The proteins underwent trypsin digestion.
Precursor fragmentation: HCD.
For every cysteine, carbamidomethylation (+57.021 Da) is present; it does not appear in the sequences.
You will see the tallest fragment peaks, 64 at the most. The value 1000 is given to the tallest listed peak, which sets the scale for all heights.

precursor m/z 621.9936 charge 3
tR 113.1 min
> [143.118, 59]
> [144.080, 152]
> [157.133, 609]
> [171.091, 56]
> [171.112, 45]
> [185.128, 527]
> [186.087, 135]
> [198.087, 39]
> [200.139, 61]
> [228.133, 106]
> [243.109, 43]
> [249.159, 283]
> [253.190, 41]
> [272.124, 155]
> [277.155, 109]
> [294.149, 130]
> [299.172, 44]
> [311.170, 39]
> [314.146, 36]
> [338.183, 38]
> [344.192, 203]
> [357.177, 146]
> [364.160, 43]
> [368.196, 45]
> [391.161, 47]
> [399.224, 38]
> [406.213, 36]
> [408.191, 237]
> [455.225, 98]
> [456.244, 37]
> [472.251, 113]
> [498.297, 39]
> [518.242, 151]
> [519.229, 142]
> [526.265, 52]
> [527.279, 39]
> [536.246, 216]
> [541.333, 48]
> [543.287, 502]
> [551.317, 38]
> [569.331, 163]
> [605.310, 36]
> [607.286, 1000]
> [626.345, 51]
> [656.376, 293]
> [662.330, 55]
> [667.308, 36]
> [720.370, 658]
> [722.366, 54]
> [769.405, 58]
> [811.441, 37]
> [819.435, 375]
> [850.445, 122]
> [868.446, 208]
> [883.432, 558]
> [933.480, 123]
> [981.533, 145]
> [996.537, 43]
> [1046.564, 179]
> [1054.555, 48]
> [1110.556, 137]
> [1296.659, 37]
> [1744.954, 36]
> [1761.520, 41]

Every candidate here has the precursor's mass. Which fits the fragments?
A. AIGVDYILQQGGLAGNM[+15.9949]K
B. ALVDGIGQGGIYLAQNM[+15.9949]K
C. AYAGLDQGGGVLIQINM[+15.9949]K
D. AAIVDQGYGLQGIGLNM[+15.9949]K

B

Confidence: 99%
Fragment annotation:
ion	m/z
int GI-CO	143.118
a(2)	157.133
int GI	171.112
b(2)	185.128
int GQ	186.087
int GIG	228.133
int QN	243.109
int IY-CO	249.159
int VDG	272.124
int IY	277.155
y(2)	294.149
int IGQ	299.172
int AQN	314.146
y(3)-CH4SO	344.192
y(3)-NH3	391.161
b(4)	399.224
y(3)	408.191
b(5)	456.244
y(4)-CH4SO	472.251
y(4)-H2O	518.242
y(4)-NH3	519.229
y(9)++	527.279
y(4)	536.246
a(6)	541.333
y(5)-CH4SO	543.287
b(6)-H2O	551.317
b(6)	569.331
y(5)	607.286
b(7)	626.345
y(6)-CH4SO	656.376
y(6)	720.370
b(9)	811.441
y(7)-CH4SO	819.435
b(10)-H2O	850.445
b(10)	868.446
y(7)	883.432
b(11)	981.533
y(8)	996.537
y(10)-CH4SO	1046.564
y(10)	1110.556